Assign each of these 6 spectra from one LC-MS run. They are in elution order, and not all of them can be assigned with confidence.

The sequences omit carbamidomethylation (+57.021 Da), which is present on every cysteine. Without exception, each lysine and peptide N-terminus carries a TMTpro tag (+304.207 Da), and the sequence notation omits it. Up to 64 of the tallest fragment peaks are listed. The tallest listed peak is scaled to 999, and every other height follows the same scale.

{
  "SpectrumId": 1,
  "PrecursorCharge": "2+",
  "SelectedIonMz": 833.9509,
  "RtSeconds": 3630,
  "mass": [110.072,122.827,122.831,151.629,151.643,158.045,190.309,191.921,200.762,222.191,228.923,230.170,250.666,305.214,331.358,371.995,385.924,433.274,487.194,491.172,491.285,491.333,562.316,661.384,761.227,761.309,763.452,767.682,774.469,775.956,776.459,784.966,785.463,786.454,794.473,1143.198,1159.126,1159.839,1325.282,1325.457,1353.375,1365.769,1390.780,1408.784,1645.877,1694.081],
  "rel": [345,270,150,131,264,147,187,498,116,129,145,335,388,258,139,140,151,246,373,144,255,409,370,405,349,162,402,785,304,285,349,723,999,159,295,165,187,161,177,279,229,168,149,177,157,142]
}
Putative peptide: QEVIS[+79.9663]TSSK
Probability: 35%
Other contenders: QEVISTSS[+79.9663]K (confidence 35%); QEVIST[+79.9663]SSK (confidence 20%); QEVISTS[+79.9663]SK (confidence 10%)
Same sequence; the site is what is uncertain.
Peak assignments (best match): 305.214 is tag ion, 433.274 is b_1, 562.316 is b_2, 661.384 is b_3, 774.469 is b_4, 784.966 is p-98^2+, 785.463 is p-98^2+ isotope

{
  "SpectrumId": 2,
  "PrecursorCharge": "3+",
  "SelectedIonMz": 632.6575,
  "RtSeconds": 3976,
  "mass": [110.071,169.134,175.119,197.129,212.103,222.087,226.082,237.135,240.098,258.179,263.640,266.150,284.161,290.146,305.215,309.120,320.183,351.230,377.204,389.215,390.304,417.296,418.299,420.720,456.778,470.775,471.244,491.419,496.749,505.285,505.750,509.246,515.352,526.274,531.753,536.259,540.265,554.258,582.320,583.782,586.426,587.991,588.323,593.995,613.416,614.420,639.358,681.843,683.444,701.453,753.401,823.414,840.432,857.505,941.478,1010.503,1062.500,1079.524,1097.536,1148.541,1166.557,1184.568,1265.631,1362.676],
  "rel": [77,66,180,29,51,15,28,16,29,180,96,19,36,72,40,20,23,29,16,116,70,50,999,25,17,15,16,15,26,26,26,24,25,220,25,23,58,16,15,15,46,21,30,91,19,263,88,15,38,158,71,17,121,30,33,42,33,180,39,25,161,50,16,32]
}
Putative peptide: LPVSSS[+79.9663]TSNLHVDR
Probability: 95%
Other contenders: LPVSS[+79.9663]STSNLHVDR (confidence 5%)
Same sequence; the site is what is uncertain.
Modified residues: phosphorylation on S6; Bond coverage: 12 of 13; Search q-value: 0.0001
Peak assignments (best match): 110.071 is imm. H, 169.134 is int. PV-28, 175.119 is y_1, 197.129 is int. PV, 237.135 is int. HV, 263.640 is y_4^2+, 266.150 is int. PVS-18, 284.161 is int. PVS, 290.146 is y_2, 305.215 is tag ion, 320.183 is y_5^2+, 377.204 is y_6^2+, 389.215 is y_3, 390.304 is a_1, 418.299 is b_1, 420.720 is y_7^2+, 471.244 is y_8^2+, 505.750 is y_9-98^2+, 509.246 is y_4-17, 515.352 is b_2, 526.274 is y_4, 586.426 is a_3, 614.420 is b_3, 639.358 is y_5, 683.444 is b_4-18, 701.453 is b_4, 753.401 is y_6, 823.414 is y_7-17, 840.432 is y_7, 857.505 is b_6-98, 941.478 is y_8, 1010.503 is y_9-98, 1097.536 is y_10-98, 1184.568 is y_11-98

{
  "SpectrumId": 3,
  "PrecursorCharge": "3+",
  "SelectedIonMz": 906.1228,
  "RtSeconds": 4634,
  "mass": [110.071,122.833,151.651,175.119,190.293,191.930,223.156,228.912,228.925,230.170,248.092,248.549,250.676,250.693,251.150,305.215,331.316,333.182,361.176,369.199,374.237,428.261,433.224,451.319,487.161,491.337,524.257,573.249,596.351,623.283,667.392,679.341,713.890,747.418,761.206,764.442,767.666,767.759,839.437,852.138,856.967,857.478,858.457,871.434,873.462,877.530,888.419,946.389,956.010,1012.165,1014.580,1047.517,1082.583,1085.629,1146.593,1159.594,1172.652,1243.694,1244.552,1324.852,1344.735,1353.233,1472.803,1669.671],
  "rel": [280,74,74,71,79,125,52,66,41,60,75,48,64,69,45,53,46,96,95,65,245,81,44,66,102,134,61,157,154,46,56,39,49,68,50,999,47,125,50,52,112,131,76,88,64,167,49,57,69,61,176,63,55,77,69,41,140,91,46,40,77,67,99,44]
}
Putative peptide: S[+79.9663]PTM[+15.9949]EQAVQTASAHLPAPAPVGR
Probability: 98%
Modified residues: phosphorylation on S1 and oxidation on M4; Bond coverage: 13 of 22; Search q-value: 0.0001
Peak assignments: 110.071 is imm. H, 175.119 is y_1, 223.156 is int. HL-28, 251.150 is int. HL, 305.215 is tag ion, 428.261 is y_4, 596.351 is y_6, 667.392 is y_7, 747.418 is y_8-17, 764.442 is y_8, 871.434 is b_14-98^2+, 873.462 is p-98^3+, 877.530 is y_9, 946.389 is b_5, 1014.580 is y_10, 1047.517 is b_7-98, 1085.629 is y_11, 1172.652 is y_12, 1243.694 is y_13, 1244.552 is b_8, 1344.735 is y_14, 1472.803 is y_15

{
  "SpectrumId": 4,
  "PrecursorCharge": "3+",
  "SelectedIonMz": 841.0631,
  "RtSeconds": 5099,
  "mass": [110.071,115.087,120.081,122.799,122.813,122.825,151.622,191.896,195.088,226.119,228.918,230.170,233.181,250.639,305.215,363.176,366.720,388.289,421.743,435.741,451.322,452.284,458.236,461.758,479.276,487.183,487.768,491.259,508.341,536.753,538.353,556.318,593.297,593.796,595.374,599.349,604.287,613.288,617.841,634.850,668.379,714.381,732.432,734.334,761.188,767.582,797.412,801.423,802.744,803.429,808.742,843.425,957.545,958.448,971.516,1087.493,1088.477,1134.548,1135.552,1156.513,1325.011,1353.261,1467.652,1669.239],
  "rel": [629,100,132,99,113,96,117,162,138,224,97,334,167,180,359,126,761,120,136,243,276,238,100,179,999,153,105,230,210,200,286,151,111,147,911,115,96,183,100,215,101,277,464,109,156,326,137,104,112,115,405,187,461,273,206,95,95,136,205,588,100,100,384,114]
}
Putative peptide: FFDENES[+79.9663]PVDPQHGSK
Probability: 99%
Modified residues: phosphorylation on S7; Bond coverage: 10 of 15; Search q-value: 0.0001
Peak assignments: 110.071 is imm. H, 120.081 is imm. F, 195.088 is int. HG, 226.119 is int. PQ, 305.215 is tag ion, 363.176 is int. PQH, 366.720 is y_4^2+, 421.743 is y_5-18^2+, 451.322 is y_1, 452.284 is b_1, 479.276 is y_6^2+, 538.353 is y_2, 595.374 is y_3, 599.349 is b_2, 634.850 is y_9^2+, 714.381 is b_3, 732.432 is y_4, 843.425 is b_4, 957.545 is y_6

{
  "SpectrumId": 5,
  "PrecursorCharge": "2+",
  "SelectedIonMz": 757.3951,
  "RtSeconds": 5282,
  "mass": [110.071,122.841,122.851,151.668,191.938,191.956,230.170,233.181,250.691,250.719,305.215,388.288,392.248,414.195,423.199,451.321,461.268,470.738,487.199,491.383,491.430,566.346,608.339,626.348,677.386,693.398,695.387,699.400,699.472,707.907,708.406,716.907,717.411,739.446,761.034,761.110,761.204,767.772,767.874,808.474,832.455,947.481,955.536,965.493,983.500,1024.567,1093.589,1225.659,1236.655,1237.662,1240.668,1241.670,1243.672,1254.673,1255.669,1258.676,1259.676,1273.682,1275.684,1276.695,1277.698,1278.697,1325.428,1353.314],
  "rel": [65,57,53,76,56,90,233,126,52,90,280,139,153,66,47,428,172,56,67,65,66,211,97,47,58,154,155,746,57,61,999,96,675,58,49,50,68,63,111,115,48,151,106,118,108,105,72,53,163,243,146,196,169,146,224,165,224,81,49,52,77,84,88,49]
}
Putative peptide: SS[+79.9663]FLEDK
Probability: 99%
Modified residues: phosphorylation on S2; Bond coverage: 6 of 6; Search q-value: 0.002
Peak assignments: 305.215 is tag ion, 392.248 is b_1, 451.321 is y_1, 461.268 is b_2-98, 566.346 is y_2, 608.339 is b_3-98, 677.386 is y_3-18, 695.387 is y_3, 708.406 is p-98^2+, 808.474 is y_4, 955.536 is y_5, 965.493 is b_6-98, 1024.567 is y_6-98

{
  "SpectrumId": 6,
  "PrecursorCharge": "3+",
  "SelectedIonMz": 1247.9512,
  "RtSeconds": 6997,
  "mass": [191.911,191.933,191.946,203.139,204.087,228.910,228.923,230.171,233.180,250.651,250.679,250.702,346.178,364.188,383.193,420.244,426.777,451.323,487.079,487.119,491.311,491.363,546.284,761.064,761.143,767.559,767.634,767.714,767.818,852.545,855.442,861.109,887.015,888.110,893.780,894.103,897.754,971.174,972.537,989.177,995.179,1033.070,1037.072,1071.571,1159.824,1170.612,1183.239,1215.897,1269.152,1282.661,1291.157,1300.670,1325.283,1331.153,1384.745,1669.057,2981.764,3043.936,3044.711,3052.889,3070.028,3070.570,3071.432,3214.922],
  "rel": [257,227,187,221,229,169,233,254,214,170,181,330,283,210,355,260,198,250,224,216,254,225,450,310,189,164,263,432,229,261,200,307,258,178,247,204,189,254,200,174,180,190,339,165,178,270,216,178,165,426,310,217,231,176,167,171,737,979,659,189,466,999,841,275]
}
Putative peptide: KDKEETEGNES[+79.9663]SEATS[+79.9663]PVNAIYSLA
Probability: 35%
Other contenders: KDKEETEGNESSEATS[+79.9663]PVNAIYS[+79.9663]LA (confidence 10%); KDKEETEGNESS[+79.9663]EATS[+79.9663]PVNAIYSLA (confidence 10%); KDKEETEGNESSEAT[+79.9663]S[+79.9663]PVNAIYSLA (confidence 5%); another sequence or form (confidence 40%)
Same sequence; the site is what is uncertain.
Peak assignments (best match): 203.139 is y_2, 426.777 is b_2^2+, 852.545 is b_2, 887.015 is b_7^2+, 972.537 is b_9^2+, 1037.072 is b_10^2+, 1071.571 is b_11-98^2+

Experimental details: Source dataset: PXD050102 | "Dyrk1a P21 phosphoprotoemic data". Biological source: Mus musculus. The sample: material: whole brain; time: postnatal day 21; extract: phosphopeptide immunoaffinity enrichment. enzyme=trypsin. MS2 spectra: HCD, acquired on Orbitrap Fusion.